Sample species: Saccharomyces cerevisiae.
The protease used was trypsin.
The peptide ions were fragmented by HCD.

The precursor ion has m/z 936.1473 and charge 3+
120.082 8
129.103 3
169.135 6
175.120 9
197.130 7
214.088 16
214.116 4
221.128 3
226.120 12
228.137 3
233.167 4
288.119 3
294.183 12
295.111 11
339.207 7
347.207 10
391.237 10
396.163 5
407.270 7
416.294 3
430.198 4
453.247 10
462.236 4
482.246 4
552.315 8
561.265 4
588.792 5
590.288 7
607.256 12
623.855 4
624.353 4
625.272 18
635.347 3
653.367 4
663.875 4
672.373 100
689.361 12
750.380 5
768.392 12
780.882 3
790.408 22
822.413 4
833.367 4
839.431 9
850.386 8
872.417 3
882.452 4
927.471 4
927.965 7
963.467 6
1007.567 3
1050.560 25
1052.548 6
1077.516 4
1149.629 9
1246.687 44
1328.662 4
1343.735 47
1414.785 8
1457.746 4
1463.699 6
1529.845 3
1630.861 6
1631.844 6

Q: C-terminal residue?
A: Arginine (R)

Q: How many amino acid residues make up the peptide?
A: 25 residues.

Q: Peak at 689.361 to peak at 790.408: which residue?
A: Between the peaks lies a gap of 101.047, matching threonine (T), for which the residue mass is 101.048.

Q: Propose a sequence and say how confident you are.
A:
1. FM(ox)TTQPQLNVTDAPPVLFTVQDTAR (0.99)

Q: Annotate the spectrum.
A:
  672.373 y12^2+
  1343.735 y12
  1246.687 y11
  1050.560 y9
  790.408 y7
  625.272 b5
  226.120 int QP
  294.183 int PPV
  607.256 b5-18
  689.361 y6
  295.111 b2
  347.207 y3
  453.247 int PQLN
  1149.629 y10
  175.120 y1
  120.082 F immonium
  552.315 int PQLNV
  1414.785 y13
  850.386 b7
  590.288 y5
  407.270 int PPVL
  197.130 int PV
  339.207 int PQL
  963.467 b8
  169.135 int PV-28
  1463.699 b13
  1630.861 y15
  396.163 b3
  462.236 y4
  624.353 y11^2+ 13C
  1328.662 b12-64
  623.855 y11^2+
  1077.516 b9
  833.367 b7-17
  430.198 int NVTD
  653.367 int PQLNVT
  288.119 int TDA
  228.137 int LN

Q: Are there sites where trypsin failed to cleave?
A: Zero.